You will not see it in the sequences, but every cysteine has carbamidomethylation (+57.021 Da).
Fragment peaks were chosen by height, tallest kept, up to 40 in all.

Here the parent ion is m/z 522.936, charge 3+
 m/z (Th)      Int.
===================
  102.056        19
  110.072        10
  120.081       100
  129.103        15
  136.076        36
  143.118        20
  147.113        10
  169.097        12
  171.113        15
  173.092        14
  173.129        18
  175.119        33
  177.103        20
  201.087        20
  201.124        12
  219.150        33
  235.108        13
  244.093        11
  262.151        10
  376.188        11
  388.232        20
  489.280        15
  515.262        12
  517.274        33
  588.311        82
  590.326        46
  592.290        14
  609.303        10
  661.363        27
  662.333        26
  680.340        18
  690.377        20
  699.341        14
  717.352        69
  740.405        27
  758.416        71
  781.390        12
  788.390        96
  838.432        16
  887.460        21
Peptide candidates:
* FVGGTFAVAEAENVR - 99%
Monoisotopic mass: 1565.7838 Da
Bonds covered: 8 of 14
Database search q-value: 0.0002
Order not shown by the fragments: F1-F6, N13-V14
Fragment annotation: imm(F) at 120.081; y7 at 788.390; y5 at 588.311; y6 at 717.352; y1 at 175.119; a2 at 219.150; y4 at 517.274; b7-H2O at 662.333; y8 at 887.460; internal AE at 201.087; y3 at 388.232; internal AV-CO at 143.118; imm(E) at 102.056; b7 at 680.340; internal AV at 171.113; internal AE-CO at 173.092; y6-H2O at 699.341; internal EN at 244.093; b6 at 609.303

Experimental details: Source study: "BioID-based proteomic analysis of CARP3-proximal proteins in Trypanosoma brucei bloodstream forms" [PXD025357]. The sample material stems from Trypanosoma brucei. Sample details: material: cells; time: bloodstream form. Proteins were proteolysed with trypsin. The mass spectrometer was Q Exactive. Fragment m/z values are singly charged equivalents where a charge could be assigned, and as recorded otherwise.